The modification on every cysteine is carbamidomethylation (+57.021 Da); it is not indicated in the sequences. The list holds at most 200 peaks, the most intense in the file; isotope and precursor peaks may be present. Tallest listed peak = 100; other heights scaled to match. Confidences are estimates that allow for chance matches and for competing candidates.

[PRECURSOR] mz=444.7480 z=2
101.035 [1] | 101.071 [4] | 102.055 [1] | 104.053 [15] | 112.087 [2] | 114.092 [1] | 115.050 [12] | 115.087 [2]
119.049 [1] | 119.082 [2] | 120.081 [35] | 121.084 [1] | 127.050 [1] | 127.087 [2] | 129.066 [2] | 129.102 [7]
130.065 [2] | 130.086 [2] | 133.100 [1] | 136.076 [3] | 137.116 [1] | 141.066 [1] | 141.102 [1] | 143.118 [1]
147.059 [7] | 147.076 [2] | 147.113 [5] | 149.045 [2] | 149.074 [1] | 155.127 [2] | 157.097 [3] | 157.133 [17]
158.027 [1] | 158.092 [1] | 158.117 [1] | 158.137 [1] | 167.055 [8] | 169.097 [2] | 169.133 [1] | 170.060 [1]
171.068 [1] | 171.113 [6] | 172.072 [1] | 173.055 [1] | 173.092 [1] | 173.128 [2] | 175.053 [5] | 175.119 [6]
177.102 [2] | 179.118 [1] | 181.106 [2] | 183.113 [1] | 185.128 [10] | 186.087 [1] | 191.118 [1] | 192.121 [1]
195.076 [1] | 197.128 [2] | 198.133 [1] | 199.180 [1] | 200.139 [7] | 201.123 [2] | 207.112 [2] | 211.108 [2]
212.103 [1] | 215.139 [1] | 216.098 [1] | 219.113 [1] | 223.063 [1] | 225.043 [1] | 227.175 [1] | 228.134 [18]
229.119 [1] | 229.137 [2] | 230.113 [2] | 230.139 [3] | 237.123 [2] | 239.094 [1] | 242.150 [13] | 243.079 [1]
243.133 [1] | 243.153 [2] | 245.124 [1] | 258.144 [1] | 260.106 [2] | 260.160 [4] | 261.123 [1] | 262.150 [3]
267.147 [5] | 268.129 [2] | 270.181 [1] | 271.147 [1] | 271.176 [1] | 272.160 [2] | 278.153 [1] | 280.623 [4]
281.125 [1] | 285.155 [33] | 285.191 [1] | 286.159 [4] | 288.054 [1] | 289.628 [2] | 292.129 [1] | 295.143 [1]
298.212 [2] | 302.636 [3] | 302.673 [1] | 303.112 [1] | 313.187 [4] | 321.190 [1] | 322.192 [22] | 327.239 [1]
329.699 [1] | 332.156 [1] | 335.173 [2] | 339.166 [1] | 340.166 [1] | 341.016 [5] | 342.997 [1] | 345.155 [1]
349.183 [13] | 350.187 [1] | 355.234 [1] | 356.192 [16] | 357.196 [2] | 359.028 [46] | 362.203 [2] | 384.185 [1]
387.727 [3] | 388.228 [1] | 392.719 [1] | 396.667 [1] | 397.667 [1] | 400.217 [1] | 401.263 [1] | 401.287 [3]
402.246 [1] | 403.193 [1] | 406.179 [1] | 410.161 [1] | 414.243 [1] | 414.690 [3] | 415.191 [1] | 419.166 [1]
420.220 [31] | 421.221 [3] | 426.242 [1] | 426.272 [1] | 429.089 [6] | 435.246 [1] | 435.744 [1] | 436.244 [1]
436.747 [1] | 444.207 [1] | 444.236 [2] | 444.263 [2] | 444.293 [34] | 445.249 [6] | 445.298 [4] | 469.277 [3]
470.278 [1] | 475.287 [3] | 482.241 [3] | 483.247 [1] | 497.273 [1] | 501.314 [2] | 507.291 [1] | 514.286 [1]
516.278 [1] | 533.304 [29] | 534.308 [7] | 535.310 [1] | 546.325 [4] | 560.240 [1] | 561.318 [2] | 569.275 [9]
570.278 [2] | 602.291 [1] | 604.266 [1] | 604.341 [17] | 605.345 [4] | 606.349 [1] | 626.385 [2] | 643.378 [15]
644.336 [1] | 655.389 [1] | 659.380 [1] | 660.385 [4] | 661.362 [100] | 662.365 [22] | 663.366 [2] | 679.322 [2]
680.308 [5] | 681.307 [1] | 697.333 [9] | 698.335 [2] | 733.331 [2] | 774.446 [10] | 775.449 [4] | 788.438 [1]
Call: (carb)-AIGALASSR (confident)
PTMs: carbamylation on the N-terminus; Precursor error: -1.2 ppm; Matched intensity: 51%; Backbone bonds with an ion: 8 of 8; From protein: Leucine zipper protein 1 (LUZP1, Q86V48); Residues: 563-571; Protein's organism: Homo sapiens; Measured neutral mass: 887.481 Da; Stretches of unproven order: none
Identified fragments:
101.071,GA-28 internal
112.087,immonium R-17
115.050,b1
129.066,GA internal
143.118,IG-28 internal
157.133,AL-28 internal
158.092,y1-17
171.113,IG internal
175.119,y1
185.128,AL internal
200.139,a2
228.134,b2
229.137,b2+i
242.150,IGA internal
243.153,IGA internal+i
245.124,y2-17
262.150,y2
267.147,b3-18
272.160,LAS internal
285.155,b3
286.159,b3+i
302.673,y6^2
313.187,GALA internal
332.156,y3-17
349.183,y3
350.187,y3+i
355.234,IGAL internal
356.192,b4
357.196,b4+i
387.727,y8^2
388.228,y8^2+i
403.193,y4-17
420.220,y4
421.221,y4+i
435.744,prec-18^2
436.244,prec-18^2+i
436.747,prec-18^2+2i
469.277,b5
470.278,b5+i
516.278,y5-17
533.304,y5
534.308,y5+i
535.310,y5+2i
604.341,y6
605.345,y6+i
606.349,y6+2i
644.336,y7-17
661.362,y7
662.365,y7+i
663.366,y7+2i
774.446,y8
775.449,y8+i

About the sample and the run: This one is from Homo sapiens. Sample details: material: cells; strain: 143B.TK- and its rho0 derivative (mixed); method: SILAC labelling, Q Exactive; silac mix: rho0 cells versus parental 143B.TK- cells. Proteolysis: trypsin. Method used for fragmentation: HCD.